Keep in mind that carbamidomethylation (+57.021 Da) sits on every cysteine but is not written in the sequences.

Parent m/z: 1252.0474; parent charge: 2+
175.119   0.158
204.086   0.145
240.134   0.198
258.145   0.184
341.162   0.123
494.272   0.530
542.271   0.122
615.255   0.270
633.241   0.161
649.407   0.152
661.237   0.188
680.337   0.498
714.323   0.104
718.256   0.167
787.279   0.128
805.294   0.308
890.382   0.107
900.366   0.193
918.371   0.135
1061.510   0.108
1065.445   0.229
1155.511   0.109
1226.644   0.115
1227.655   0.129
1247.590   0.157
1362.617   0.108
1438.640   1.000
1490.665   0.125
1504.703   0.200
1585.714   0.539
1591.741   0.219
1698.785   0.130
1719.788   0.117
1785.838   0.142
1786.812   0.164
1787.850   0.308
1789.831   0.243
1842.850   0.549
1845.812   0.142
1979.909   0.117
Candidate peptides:
- DCTFHGSIFPWCSLDADYVGR 0.99
Modifications: only the fixed ones; Chemical formula: C111H155N29O34S2; Monoisotopic mass: 2502.0733 Da; Precursor mass error: +2.8 ppm; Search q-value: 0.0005; Order taken from the database: D1-F4, P10-W11, C12-D15, A16-D17, Y18-G20
Labelled peaks: y1 = 175.12, y4 = 494.27, y6 = 680.34, y10 = 1155.51, y12 = 1438.64, y13 = 1585.71, y14 = 1698.79, y15 = 1785.84, y16 = 1842.85, y17 = 1979.91, b5 = 661.24, b6 = 718.26, b7 = 805.29, b8 = 918.37, b9 = 1065.45, b7-H2O = 787.28, b8-H2O = 900.37, a5 = 633.24, a8 = 890.38, internal GSI-H2O = 240.13, internal GSI = 258.15

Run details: Sample source (organism): Ovis aries. The sample: strain: hair sheep. Digestion protease: trypsin. Recorded on Q Exactive Plus.